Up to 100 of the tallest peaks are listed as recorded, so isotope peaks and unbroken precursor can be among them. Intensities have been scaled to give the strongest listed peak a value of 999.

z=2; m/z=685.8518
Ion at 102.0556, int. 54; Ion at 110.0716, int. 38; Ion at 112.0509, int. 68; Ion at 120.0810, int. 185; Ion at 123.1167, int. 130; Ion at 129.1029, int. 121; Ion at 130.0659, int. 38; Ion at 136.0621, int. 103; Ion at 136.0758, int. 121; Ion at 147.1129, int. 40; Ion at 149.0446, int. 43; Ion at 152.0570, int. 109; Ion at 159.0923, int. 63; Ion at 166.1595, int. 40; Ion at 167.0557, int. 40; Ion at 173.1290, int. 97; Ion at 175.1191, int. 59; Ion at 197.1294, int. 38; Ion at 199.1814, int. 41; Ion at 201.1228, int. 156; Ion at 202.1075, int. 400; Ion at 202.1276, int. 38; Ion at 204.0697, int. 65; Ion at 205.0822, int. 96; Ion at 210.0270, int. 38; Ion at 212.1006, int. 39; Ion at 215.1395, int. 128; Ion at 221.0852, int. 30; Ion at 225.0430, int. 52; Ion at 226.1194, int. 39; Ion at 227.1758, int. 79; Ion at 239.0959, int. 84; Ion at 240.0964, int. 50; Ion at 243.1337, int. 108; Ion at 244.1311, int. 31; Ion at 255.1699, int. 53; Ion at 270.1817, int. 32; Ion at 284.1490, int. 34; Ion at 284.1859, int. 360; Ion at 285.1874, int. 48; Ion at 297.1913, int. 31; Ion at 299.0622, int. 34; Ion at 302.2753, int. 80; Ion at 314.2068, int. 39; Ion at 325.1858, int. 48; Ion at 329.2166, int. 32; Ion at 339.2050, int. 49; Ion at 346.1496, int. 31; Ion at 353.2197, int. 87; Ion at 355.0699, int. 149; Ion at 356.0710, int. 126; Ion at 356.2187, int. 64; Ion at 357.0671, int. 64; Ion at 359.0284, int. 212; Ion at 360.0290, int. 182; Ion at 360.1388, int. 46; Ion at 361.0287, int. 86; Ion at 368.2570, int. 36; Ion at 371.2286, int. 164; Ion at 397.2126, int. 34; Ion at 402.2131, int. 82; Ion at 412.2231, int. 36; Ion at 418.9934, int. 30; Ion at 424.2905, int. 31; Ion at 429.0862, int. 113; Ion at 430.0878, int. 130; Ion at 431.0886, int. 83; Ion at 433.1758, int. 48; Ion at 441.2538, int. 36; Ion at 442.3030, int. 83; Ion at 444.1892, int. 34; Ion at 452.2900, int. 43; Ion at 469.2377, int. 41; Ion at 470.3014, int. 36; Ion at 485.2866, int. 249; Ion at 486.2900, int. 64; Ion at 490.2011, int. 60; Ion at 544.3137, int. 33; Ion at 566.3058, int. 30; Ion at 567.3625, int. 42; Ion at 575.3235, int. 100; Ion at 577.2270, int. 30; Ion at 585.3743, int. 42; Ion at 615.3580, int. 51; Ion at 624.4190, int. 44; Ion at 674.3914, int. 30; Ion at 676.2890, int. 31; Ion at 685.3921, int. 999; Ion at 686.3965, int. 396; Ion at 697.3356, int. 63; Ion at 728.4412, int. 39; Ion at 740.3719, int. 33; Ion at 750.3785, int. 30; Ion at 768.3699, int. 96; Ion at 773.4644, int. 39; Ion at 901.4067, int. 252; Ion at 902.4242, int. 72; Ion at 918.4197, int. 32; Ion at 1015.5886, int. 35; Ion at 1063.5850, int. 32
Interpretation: SLLGVPGGLSGPMAD
Certainty: almost certain
Modifications: none | Mass error: -1.5 ppm | Measured neutral mass: 1369.689 Da | Cleavage: one end was not made by the enzyme
Identified fragments: 205.0822 is y2, 433.1758 is y4, 490.2011 is y5, 577.2270 is y6, 901.4067 is y10, 201.1228 is b2, 314.2068 is b3, 371.2286 is b4, 470.3014 is b5, 353.2197 is b4-H2O, 452.2900 is b5-H2O, 173.1290 is a2, 442.3030 is a5, 202.1276 is b2 M+1

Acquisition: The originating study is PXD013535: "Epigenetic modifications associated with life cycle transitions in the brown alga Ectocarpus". Species of origin: Ectocarpus siliculosus. The sample: strain: Ec32; material: histones from isolated nuclei; extract: acid-extracted histones, SDS-PAGE gel band, protease digest. Protein cleavage by trypsin. For these measurements the instrument was Q Exactive HF-X and fragmentation was done by HCD.